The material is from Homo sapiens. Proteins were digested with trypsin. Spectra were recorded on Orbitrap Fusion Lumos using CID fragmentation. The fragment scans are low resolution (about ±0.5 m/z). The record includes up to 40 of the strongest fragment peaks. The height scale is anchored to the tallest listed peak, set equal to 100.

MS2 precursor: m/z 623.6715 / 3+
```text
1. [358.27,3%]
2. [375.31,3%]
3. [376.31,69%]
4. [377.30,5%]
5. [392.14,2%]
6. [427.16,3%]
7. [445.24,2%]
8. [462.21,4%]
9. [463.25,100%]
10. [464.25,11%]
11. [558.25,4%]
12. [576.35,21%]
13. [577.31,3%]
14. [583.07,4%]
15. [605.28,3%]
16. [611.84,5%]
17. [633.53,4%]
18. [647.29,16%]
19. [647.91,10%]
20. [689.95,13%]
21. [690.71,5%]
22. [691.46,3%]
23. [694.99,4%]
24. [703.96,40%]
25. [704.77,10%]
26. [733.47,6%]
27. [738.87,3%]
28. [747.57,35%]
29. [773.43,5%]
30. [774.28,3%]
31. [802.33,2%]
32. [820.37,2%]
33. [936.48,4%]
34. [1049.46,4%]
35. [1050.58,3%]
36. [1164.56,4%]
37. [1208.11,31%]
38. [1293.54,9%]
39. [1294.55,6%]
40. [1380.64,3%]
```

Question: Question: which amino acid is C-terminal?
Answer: K = lysine.

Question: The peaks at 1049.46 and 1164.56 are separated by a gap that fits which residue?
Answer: Measured gap 115.10 versus residue mass 115.03: a match to aspartate (D).

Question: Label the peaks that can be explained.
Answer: [(376.31, "y1"), (463.25, "y2"), (576.35, "y3"), (820.37, "y5"), (605.28, "y8^2"), (773.43, "b6"), (936.48, "b7"), (1049.46, "b8"), (1164.56, "b9"), (1293.54, "b10"), (647.29, "b10^2"), (703.96, "b11^2"), (747.57, "b12^2"), (358.27, "y1-H2O"), (445.24, "y2-H2O"), (802.33, "y5-H2O"), (694.99, "b11-H2O^2"), (377.30, "y1 iso1"), (464.25, "y2 iso1"), (577.31, "y3 iso1"), (774.28, "b6 iso1"), (1050.58, "b8 iso1"), (1294.55, "b10 iso1")]

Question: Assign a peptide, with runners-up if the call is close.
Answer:
1. FHFIDIYLDELSK[TMT6plex]	99%

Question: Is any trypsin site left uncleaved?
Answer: Zero missed sites.

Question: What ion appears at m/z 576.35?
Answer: At m/z 576.35: y3, corresponding to the last 3 residues (LSK), charge 1+.

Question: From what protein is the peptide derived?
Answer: Ribosomal RNA processing protein 1 homolog B (RRP1B, Q14684), residues 166 to 178.

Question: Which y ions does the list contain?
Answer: y1, y2, y3, y5 and y8.